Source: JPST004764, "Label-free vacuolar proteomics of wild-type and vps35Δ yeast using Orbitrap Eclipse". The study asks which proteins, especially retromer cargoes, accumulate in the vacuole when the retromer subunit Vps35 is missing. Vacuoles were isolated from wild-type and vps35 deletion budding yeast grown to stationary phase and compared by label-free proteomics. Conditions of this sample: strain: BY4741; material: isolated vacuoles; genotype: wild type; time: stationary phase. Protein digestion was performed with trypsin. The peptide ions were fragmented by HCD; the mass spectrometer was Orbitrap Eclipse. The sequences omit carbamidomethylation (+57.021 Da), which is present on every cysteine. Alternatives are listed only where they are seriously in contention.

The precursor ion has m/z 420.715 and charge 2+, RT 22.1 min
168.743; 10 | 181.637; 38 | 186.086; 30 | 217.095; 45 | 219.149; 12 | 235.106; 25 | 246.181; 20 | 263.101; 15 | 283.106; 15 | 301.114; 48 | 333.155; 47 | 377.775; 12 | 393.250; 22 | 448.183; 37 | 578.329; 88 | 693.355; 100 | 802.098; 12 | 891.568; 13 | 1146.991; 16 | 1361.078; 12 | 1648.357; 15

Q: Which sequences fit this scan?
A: FDGQFVK
Estimated probability: 0.95
Alternatives: n/a

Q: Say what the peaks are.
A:
- 186.086: int(GQ)
- 235.106: a2
- 246.181: y2
- 263.101: b2
- 301.114: int(DGQ)
- 333.155: int(GQF)
- 393.250: y3
- 448.183: b4
- 578.329: y5
- 693.355: y6

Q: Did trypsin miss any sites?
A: None were missed.

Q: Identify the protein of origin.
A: Dipeptidyl aminopeptidase B (DAP2, P18962), residues 812 to 818.

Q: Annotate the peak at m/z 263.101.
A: Peak m/z 263.101 -> b2: the first 2 residues (FD), charge 1+.

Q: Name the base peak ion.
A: That peak, m/z 693.355, is y6: the last 6 residues (DGQFVK), charge 1+.